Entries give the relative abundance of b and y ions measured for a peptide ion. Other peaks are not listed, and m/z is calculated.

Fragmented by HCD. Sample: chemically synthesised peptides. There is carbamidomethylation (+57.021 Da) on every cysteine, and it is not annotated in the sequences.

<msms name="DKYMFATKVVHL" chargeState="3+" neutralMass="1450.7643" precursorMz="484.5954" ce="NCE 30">
<x>132.10 244.13 269.16 348.72 368.23 407.19 457.78 467.30 523.30 538.23 542.78 592.31 595.39 604.83 660.84 685.30 696.44 756.34 767.48 914.55</x>
<ab>62.99 31.01 79.98 23.00 32.01 23.00 47.00 42.99 46.00 29.00 12.00 11.00 23.00 100.00 20.00 18.99 37.99 11.00 36.01 43.99</ab>
<annotation>"y1" "b2" "y2" "y6²⁺" "y3" "b3" "y8²⁺" "y4" "y9²⁺" "b4" "b9²⁺" "b10²⁺" "y5" "y10²⁺" "b11²⁺" "b5" "y6" "b6" "y7" "y8"</annotation>
</msms>

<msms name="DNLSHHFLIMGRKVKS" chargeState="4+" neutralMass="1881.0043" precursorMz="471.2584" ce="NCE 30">
<x>106.05 230.08 234.14 337.72 343.16 352.66 393.57 403.24 439.26 459.78 484.95 513.96 516.32 551.65 589.67 589.86 592.99 658.39 674.43 704.31 726.92 770.43 775.41 805.47 918.56 1031.64 1178.71</x>
<ab>24.00 77.98 12.00 3.00 5.00 2.00 3.00 18.01 24.00 37.99 66.99 100.00 32.01 77.98 10.00 33.01 10.00 60.01 10.00 6.00 8.00 7.00 8.00 21.00 9.00 6.00 2.00</ab>
<annotation>"y1" "b2" "y2" "y6²⁺" "b3" "b6²⁺" "y10³⁺" "y7²⁺" "y11³⁺" "y8²⁺" "y12³⁺" "y13³⁺" "y9²⁺" "y14³⁺" "y15³⁺" "y10²⁺" "b15³⁺" "y11²⁺" "y6" "b6" "y12²⁺" "y13²⁺" "b13²⁺" "y7" "y8" "y9" "y10"</annotation>
</msms>

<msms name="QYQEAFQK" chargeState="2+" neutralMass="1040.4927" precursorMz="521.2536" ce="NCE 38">
<x>147.11 275.17 292.13 422.24 493.28 620.27 622.32 750.38 913.44</x>
<ab>88.87 77.78 55.57 100.00 96.29 7.41 74.07 40.75 7.41</ab>
<annotation>"y1" "y2" "b2" "y3" "y4" "b5" "y5" "y6" "y7"</annotation>
</msms>

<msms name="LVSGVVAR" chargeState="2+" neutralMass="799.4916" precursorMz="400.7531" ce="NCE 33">
<x>175.12 213.16 246.16 345.22 444.29 501.31 588.35 687.41</x>
<ab>15.00 8.00 2.00 6.00 2.00 9.00 100.00 11.00</ab>
<annotation>"y1" "b2" "y2" "y3" "y4" "y5" "y6" "y7"</annotation>
</msms>

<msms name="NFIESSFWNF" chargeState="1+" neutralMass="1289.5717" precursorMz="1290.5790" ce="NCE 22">
<x>166.09 262.12 280.13 375.20 466.21 504.25 591.28 613.28 678.31 700.31 787.34 825.38 916.38 1011.46 1029.47 1125.50 1176.54</x>
<ab>4.00 13.00 5.00 23.00 15.00 24.00 32.01 18.01 23.00 15.00 28.00 48.00 39.99 100.00 16.00 52.00 6.00</ab>
<annotation>"y1" "b2" "y2" "b3" "y3" "b4" "b5" "y4" "b6" "y5" "y6" "b7" "y7" "b8" "y8" "b9" "y9"</annotation>
</msms>

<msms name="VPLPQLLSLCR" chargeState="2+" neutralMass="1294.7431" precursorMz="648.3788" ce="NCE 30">
<x>175.12 197.13 310.21 335.15 407.27 445.25 448.23 493.78 535.27 550.32 598.84 761.43 889.49 986.55 1099.63 1196.68</x>
<ab>4.00 46.00 17.00 2.00 2.00 1.00 2.00 93.02 13.00 10.00 17.00 18.99 10.00 100.00 18.99 4.00</ab>
<annotation>"y1" "b2" "b3" "y2" "b4" "y7²⁺" "y3" "y8²⁺" "y4" "y9²⁺" "y10²⁺" "y6" "y7" "y8" "y9" "y10"</annotation>
</msms>

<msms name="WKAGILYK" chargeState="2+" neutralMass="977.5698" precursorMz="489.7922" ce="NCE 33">
<x>147.11 310.18 315.18 386.22 396.75 423.26 536.34 556.32 593.37 664.40 669.41 792.50 832.47</x>
<ab>34.01 37.99 5.00 4.00 8.00 17.00 3.00 3.00 18.01 100.00 4.00 35.01 2.00</ab>
<annotation>"y1" "y2" "b2" "b3" "y7²⁺" "y3" "y4" "b5" "y5" "y6" "b6" "y7" "b7"</annotation>
</msms>

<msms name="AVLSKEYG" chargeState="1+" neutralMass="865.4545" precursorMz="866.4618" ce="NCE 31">
<x>171.11 284.20 371.23 496.24 499.32 583.27 628.37 696.36 791.43</x>
<ab>33.01 38.99 31.01 25.00 34.01 20.00 100.00 30.00 26.00</ab>
<annotation>"b2" "b3" "b4" "y4" "b5" "y5" "b6" "y6" "b7"</annotation>
</msms>

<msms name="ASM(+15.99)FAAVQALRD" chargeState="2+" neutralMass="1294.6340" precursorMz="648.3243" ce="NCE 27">
<x>159.08 290.15 306.11 403.23 453.18 474.27 495.77 524.22 569.29 581.81 595.25 602.33 612.81 694.32 701.39 772.43 822.38 843.47 893.42 990.54 1006.50 1137.57</x>
<ab>3.00 24.00 31.01 15.00 20.00 28.00 2.00 23.00 22.00 5.00 17.00 60.99 5.00 10.00 62.01 100.00 3.00 71.00 4.00 64.99 2.00 3.00</ab>
<annotation>"b2" "y2" "b3" "y3" "b4" "y4" "y9²⁺" "b5" "y10²⁺" "b11²⁺" "b6" "y5" "y11²⁺" "b7" "y6" "y7" "b8" "y8" "b9" "y9" "b10" "y10"</annotation>
</msms>

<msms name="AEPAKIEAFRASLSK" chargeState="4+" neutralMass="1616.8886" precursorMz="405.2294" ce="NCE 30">
<x>147.11 201.09 234.14 347.23 404.74 417.25 434.26 440.26 440.93 473.28 504.78 561.32 625.37 660.89 661.40 808.47 879.50 1008.55 1121.63</x>
<ab>28.27 43.48 17.40 2.17 6.52 6.52 2.17 16.31 10.87 100.00 18.48 44.56 46.73 45.65 30.44 4.35 9.78 16.31 11.96</ab>
<annotation>"y1" "b2" "y2" "y3" "y7²⁺" "y11³⁺" "y4" "y8²⁺" "y12³⁺" "y13³⁺" "y9²⁺" "y10²⁺" "y11²⁺" "y12²⁺" "y6" "y7" "y8" "y9" "y10"</annotation>
</msms>

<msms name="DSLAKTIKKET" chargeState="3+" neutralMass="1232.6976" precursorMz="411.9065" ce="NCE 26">
<x>120.07 203.07 309.69 316.15 360.22 377.20 387.19 424.27 459.78 493.31 505.30 515.28 516.33 557.83 559.84 616.33 618.38 719.43 847.52</x>
<ab>6.00 20.00 1.00 2.00 3.00 4.00 2.00 15.00 75.00 3.00 9.00 1.00 100.00 8.00 22.00 2.00 3.00 8.00 1.00</ab>
<annotation>"y1" "b2" "y5²⁺" "b3" "y6²⁺" "y3" "b4" "y7²⁺" "y8²⁺" "b9²⁺" "y4" "b5" "y9²⁺" "b10²⁺" "y10²⁺" "b6" "y5" "y6" "y7"</annotation>
</msms>

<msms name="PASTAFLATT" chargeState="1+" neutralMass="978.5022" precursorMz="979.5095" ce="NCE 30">
<x>169.10 221.11 256.13 292.15 357.18 428.21 552.30 575.28 688.37 759.40 860.45</x>
<ab>25.00 4.00 50.00 2.00 30.00 79.98 3.00 100.00 35.01 21.00 6.00</ab>
<annotation>"b2" "y2" "b3" "y3" "b4" "b5" "y5" "b6" "b7" "b8" "b9"</annotation>
</msms>

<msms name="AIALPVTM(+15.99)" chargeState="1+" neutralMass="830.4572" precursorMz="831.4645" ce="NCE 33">
<x>166.05 185.13 256.17 267.10 366.17 369.25 463.22 466.30 565.37 576.31</x>
<ab>5.00 18.99 56.01 68.02 4.00 5.00 100.00 3.00 2.00 9.00</ab>
<annotation>"y1" "b2" "b3" "y2" "y3" "b4" "y4" "b5" "b6" "y5"</annotation>
</msms>